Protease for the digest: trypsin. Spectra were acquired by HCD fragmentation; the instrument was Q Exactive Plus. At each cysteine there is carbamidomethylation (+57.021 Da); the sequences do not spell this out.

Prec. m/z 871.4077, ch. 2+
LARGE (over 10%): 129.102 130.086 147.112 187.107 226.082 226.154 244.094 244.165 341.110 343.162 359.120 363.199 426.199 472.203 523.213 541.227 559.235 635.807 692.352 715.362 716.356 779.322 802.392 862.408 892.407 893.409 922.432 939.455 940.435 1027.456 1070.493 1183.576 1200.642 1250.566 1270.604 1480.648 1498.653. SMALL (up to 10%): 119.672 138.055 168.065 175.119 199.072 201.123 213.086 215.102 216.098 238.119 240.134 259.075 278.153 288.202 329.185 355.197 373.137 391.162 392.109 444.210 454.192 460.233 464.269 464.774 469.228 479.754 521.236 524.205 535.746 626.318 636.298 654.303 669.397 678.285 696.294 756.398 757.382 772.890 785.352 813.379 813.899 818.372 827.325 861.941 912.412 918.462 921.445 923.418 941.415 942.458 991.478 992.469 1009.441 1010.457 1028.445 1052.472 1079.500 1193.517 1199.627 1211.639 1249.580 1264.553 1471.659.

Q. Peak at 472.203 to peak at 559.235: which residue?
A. The distance between the peaks is 87.032, which fits the residue mass of serine (S), 87.032.

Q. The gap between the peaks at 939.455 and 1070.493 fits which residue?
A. The step is 131.038; methionine (M) has residue mass 131.040 and matches it.

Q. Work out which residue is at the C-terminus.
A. The residue is lysine (K).

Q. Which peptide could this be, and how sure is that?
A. ENDLSIMHSPSASEPK
Reliability: 0.99

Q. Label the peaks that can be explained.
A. y1 147.11, y2 244.17, y4 460.23, y7 715.36, y8 802.39, y9 939.46, y10 1070.49, y10^2 535.75, y11 1183.58, y12 1270.60, y12^2 635.81, y13^2 692.35, b2 244.09, b3 359.12, b4 472.20, b5 559.24, b9 1027.46, b14 1498.65, y1-H2O 129.10, y1-NH3 130.09, y2-H2O 226.15, y3-H2O 355.20, y9-H2O 921.45, y9-NH3 922.43, y10-H2O 1052.47, b2-H2O 226.08, b3-H2O 341.11, b4-H2O 454.19, b5-H2O 541.23, b6-H2O 654.30, b7-H2O 785.35, b9-H2O 1009.44, b11-H2O 1193.52, b12-H2O 1264.55, b14-H2O 1480.65, a2 216.10, a4 444.21, p-H2O^2 862.41, int(LS) 201.12, int(NDL) 343.16
Looks chimeric with: DVEM[Oxidation]GNSVIEENEMK, 2+, precursor 870.38. Ions: b2 215.10, y2 278.15, y4 521.24, y6 779.32, y7 892.41, y8 991.48